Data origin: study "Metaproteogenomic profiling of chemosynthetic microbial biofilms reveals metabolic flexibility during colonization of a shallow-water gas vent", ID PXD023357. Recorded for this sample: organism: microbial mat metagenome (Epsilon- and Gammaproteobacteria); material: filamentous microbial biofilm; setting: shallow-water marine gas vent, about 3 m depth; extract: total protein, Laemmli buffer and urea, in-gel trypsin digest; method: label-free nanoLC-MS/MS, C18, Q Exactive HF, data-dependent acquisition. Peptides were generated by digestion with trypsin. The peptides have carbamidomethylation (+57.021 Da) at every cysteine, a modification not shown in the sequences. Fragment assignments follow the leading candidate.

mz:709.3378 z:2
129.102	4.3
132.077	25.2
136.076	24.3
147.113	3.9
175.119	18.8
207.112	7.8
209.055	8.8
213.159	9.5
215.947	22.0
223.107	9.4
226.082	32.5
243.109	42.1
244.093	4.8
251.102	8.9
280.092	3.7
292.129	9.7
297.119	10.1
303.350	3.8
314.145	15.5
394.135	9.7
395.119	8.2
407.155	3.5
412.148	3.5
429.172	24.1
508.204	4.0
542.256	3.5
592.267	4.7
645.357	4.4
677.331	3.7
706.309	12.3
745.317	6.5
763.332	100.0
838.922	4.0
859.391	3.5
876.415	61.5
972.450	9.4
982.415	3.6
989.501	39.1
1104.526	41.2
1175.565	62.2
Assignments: 175.119: y(1); 592.267: y(5); 706.309: y(6); 763.332: y(7); 876.415: y(8); 989.501: y(9); 1104.526: y(10); 1175.565: y(11); 243.109: b(2); 314.145: b(3); 429.172: b(4); 542.256: b(5); 745.317: y(7)-H2O; 859.391: y(8)-NH3; 226.082: b(2)-NH3; 297.119: b(3)-NH3; 412.148: b(4)-NH3
Candidate: NQADLLGNSNSER
Posterior probability: 0.99
Other candidates: none found
Modifications: none | Calculated mass: 1416.6593 Da | Matched intensity: 71% | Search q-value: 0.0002 | Order taken from the database: N1-Q2, S9-E12